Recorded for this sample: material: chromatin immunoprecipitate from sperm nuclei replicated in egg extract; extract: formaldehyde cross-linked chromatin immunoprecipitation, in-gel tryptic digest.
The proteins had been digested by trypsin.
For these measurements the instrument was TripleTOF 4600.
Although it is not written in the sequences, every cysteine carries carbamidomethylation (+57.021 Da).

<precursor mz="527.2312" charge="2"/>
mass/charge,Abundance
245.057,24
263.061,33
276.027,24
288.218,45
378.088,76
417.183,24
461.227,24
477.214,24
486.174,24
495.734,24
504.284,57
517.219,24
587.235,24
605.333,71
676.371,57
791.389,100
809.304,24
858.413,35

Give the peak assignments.
504.284,y4
605.333,y5 +T
676.371,y6 +A
791.389,y7 +D
245.057,b2-H2O

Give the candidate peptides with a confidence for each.
* DM[Oxidation]DATSELR, 99%

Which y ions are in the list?
y4, y5, y6 and y7.

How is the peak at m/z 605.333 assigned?
For m/z 605.333, the assignment is y5: the last 5 residues (TSELR), charge 1+.